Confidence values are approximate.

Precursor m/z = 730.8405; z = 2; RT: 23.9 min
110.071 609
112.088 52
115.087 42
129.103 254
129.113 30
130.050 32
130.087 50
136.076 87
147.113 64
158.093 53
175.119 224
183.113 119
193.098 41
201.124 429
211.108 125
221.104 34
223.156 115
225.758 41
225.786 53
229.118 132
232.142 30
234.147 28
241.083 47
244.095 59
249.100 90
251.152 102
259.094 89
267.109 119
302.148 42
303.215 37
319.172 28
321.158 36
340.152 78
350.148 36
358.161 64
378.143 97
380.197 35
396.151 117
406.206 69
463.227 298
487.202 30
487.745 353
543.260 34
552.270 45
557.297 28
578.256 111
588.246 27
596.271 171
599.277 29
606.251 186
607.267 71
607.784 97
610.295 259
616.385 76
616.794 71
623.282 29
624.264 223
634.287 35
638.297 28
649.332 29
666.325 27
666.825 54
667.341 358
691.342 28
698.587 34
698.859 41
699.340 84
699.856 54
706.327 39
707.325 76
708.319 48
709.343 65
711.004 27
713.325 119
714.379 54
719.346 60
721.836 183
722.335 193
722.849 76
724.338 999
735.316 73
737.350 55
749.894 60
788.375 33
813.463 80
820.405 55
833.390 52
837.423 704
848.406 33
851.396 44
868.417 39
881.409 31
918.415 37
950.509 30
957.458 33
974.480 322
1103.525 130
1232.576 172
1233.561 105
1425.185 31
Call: EVEEHINFGSSGR - very strong
Modifications: none; Molecular formula: C61H93N19O23; Precursor error: -1.9 ppm; Explained intensity: 71%; Backbone bonds with an ion: 12 of 12; Observed mass: 1459.666 Da; Residues whose order the peaks leave open: none
Peak labels: 110.07 = imm H; 112.09 = imm R-NH3; 129.11 = imm R; 158.09 = y1-NH3; 175.12 = y1; 201.12 = a2; 211.11 = b2-H2O; 223.16 = int(HI-CO); 229.12 = b2; 232.14 = y2; 241.08 = int(EE-H2O); 249.10 = int(EH-H2O); 251.15 = int(HI); 259.09 = int(EE); 267.11 = int(EH); 302.15 = y3-NH3; 319.17 = y3; 340.15 = b3-H2O; 358.16 = b3; 378.14 = int(EEH-H2O); 380.20 = int(EHI); 396.15 = int(EEH); 406.21 = y4; 463.23 = y5; 487.20 = b4; 487.75 = y9 2+; 543.26 = y10-H2O 2+; 552.27 = y10 2+; 596.27 = a5; 606.25 = b5-H2O; 607.78 = y11-H2O 2+; 610.30 = y6; 616.79 = y11 2+; 624.26 = b5; 666.33 = y12 2+; 706.33 = y7-H2O; 719.35 = b6-H2O; 721.84 = precursor-H2O 2+; 722.34 = precursor-NH3 2+; 724.34 = y7; 737.35 = b6; 820.41 = y8-NH3; 833.39 = b7-H2O; 837.42 = y8; 851.40 = b7; 957.46 = y9-NH3; 974.48 = y9; 1103.53 = y10; 1232.58 = y11

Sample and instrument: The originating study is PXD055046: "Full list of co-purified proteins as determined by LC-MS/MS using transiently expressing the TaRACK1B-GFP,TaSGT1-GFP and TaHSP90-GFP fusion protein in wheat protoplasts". organism=Triticum aestivum. The sample: material: protoplasts; genotype: transient expression of TaSGT1-GFP; treatment: bait TaSGT1-GFP; time: 16 h after transfection; extract: immunoprecipitation eluate. Protein digestion was performed with trypsin. Ion dissociation was performed by HCD.